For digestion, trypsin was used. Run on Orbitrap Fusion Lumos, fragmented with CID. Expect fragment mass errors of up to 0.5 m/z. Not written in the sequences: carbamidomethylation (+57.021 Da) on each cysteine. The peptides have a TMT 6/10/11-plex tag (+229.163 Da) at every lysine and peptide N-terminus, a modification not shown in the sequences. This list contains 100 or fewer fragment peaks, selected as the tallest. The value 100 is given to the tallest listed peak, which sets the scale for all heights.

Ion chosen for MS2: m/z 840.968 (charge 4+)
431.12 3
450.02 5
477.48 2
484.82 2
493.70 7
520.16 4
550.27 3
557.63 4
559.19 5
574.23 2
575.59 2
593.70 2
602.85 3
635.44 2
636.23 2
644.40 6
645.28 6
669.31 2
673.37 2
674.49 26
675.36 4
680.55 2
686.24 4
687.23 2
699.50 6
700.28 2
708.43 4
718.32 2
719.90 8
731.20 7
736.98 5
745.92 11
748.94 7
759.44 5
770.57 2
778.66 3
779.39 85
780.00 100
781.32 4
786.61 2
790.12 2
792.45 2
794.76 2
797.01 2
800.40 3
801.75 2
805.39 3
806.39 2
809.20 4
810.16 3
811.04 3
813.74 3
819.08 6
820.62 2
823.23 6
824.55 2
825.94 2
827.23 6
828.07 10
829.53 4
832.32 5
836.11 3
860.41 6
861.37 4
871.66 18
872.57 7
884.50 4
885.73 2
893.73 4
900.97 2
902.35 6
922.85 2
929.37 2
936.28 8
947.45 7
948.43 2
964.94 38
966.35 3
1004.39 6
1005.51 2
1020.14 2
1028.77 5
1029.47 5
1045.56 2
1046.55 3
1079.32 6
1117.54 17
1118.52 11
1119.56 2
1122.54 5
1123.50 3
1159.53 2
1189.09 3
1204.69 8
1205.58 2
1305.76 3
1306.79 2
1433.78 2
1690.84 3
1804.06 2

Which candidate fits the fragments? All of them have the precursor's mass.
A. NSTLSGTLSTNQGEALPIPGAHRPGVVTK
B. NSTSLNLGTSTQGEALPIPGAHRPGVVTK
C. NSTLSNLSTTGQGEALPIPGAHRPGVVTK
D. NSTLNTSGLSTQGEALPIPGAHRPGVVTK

Candidate D: NSTLNTSGLSTQGEALPIPGAHRPGVVTK. Matches (b and y ions) = 27 for A, 30 for B, 27 for C and 36 for D.

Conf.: secure
Labelled peaks:
431.12 b2
645.28 b4
674.49 y11++
745.92 b13++
759.44 b5
779.39 y13++
829.53 y6
836.11 y14++
860.41 b6
861.37 b6 M+1
871.66 y15++
947.45 b7
948.43 b7 M+1
964.94 y17++
1004.39 b8
1005.51 b8 M+1
1028.77 y18++
1079.32 y19++
1117.54 b9
1118.52 b9 M+1
1204.69 b10
1205.58 b10 M+1
1305.76 b11
1306.79 b11 M+1
1690.84 b15